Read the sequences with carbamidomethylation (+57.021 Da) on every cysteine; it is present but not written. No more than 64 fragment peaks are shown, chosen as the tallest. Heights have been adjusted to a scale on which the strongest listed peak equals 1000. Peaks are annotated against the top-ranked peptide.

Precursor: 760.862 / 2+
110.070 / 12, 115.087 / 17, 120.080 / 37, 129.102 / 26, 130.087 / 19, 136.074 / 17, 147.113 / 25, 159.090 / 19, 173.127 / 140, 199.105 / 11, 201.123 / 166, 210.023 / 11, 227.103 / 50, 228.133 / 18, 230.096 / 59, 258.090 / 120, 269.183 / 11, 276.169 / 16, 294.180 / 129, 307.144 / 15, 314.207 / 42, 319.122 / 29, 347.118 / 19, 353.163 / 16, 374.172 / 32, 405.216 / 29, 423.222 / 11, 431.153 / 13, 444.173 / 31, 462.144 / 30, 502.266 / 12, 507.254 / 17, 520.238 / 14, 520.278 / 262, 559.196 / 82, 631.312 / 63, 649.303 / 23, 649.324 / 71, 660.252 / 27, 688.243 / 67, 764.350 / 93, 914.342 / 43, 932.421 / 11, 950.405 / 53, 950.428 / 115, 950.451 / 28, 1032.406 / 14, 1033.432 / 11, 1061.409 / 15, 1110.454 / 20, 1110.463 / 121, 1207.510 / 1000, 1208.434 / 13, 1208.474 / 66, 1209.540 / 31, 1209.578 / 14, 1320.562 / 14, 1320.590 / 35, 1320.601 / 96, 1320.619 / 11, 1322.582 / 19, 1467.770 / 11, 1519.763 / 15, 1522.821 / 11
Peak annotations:
immonium F	120.080
y1-H2O+	129.102
y1-NH3+	130.087
y1+	147.113
immonium W	159.090
a2+	173.127
b2+	201.123
int(EP)	227.103
int(PC-CO)	230.096
int(PC)	258.090
y2-H2O+	276.169
y2+	294.180
b3+	314.207
int(CW-CO)	319.122
int(CW)	347.118
int(PEF)	374.172
y3-H2O+	405.216
y3+	423.222
int(WDE)	431.153
int(PCW)	444.173
int(CWD)	462.144
y4-H2O+	502.266
y4+	520.278
int(PCWD)	559.196
y5-H2O+	631.312
y5+	649.324
int(PCWDE)	688.243
y6+	764.350
y7-H2O+	932.421
y7+	950.428
y8+	1110.454
y9+	1207.510
b10-H2O+	1209.540
y10+	1320.590
Candidate sequences:
1. SILPCWDEPEFK (confidence 0.99)
Formula: C70H101N15O21S
Explained intensity: 79%
Measured neutral mass: 1519.709 Da

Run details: Species: Schistosoma haematobium. Sample details: strain: Egyptian strain. The proteins had been digested by trypsin. Analysis was carried out on TripleTOF 5600.